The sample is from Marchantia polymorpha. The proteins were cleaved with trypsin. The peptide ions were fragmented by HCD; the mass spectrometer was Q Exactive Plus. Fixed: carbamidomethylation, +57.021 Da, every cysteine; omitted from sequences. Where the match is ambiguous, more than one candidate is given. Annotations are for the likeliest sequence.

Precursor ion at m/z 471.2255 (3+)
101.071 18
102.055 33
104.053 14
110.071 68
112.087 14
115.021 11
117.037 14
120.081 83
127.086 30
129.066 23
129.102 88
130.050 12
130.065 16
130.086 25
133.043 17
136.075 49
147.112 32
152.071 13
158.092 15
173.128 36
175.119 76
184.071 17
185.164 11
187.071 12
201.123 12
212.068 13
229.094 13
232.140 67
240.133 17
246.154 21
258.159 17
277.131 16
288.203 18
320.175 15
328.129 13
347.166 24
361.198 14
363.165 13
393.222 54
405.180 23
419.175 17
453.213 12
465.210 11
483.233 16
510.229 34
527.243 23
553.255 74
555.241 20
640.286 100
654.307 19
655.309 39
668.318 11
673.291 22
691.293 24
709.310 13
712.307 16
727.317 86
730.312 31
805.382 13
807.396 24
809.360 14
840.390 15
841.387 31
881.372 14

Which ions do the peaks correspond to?
175.119  y1+ +R
246.154  y2+ +A
393.222  y3+ +F
553.255  y4+ +C
277.131  y4++
640.286  y5+ +S
727.317  y6+ +S
840.390  y7+ +L
510.229  b9++
158.092  y1-NH3+
709.310  y6-H2O+
240.133  b2-NH3+
120.081  b2-H2O++
555.241  b5-NH3+
668.318  b6-NH3+
101.071  a1+
102.055  imm E
112.087  imm R-NH3
133.043  imm C(cam)

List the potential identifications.
QKEGELSSCFAR (prob. 0.99)